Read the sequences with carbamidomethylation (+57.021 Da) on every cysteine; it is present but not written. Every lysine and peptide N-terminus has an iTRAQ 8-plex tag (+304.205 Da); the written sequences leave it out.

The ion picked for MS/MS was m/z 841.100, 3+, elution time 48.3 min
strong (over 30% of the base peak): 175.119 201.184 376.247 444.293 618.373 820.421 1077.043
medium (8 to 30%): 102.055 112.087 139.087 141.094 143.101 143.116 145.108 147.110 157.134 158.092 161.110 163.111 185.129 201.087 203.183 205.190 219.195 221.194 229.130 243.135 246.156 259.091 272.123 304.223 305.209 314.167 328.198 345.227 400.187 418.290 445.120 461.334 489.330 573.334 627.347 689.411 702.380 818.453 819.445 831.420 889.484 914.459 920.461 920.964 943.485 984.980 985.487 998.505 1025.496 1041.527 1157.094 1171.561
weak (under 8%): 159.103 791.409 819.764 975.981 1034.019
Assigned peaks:
y1 175.12
y2 246.16
y3 345.23
y4 444.29
y5 573.33
y6 702.38
y7 831.42
b1 376.25
b2 489.33
b3 618.37
b4 689.41
b5 818.45
b6 889.48
y1-17 158.09
y2-17 229.13
y3-17 328.20
y8-64 914.46
y10-64 1171.56
a2 461.33
precursor-64^3 819.76
int. EA 201.09
int. LE 243.14
int. EE 259.09
int. AEA 272.12
int. LEA 314.17
imm. E 102.06
imm. R-17 112.09
intact tag 305.21
b5 13C 819.45
Call: ALEAEAAGLREQM[+15.9949]EEEVVAR (0.99)
Modifications: oxidation on M13
Formula: C98[13C]7H177N30[15N]O38S
Calculated monoisotopic mass: 2520.2797 Da
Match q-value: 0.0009
From protein: Myosin heavy chain 14 (Myh14, A0A8I6A9A3)
Location: 1402-1421
Observed mass: 2520.278 Da

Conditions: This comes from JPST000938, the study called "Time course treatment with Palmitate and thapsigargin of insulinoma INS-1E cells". Sample source (organism): Rattus rattus. The sample: material: INS-1E insulinoma cells; strain: INS-1E. The peptides come from proteins digested with trypsin. Mass spectrometer LTQ Orbitrap Velos, fragmentation HCD.